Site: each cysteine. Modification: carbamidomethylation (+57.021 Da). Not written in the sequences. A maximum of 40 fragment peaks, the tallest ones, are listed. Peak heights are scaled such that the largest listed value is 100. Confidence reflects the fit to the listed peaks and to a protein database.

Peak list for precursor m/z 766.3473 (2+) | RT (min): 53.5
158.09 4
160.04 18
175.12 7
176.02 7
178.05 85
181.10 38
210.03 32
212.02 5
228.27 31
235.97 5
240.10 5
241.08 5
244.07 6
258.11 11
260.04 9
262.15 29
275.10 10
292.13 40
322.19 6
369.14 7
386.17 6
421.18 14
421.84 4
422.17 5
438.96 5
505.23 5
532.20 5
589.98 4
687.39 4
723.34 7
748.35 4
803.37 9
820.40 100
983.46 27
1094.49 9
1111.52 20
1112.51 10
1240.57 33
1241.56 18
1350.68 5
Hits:
#1 YQEQYPAFQDSR - 0.99
Modifications: none
Monoisotopic mass: 1530.6739 Da
Precursor mass error: +4.0 ppm
Bonds covered: 8 of 11
Assigned peaks: {"158.09": "y1-NH3", "175.12": "y1", "240.10": "internal QE-H2O", "258.11": "internal QE", "262.15": "y2", "275.10": "b2-NH3", "292.13": "b2", "386.17": "internal QEQ", "421.18": "b3", "505.23": "y4", "532.20": "b4-NH3", "723.34": "y6", "803.37": "y7-NH3", "820.40": "y7", "983.46": "y8", "1094.49": "y9-NH3", "1111.52": "y9", "1240.57": "y10"}

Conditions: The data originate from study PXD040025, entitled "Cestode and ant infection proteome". Sample source (organism): Temnothorax nylanderi. Protease used: trypsin. Setup: Q Exactive HF, HCD.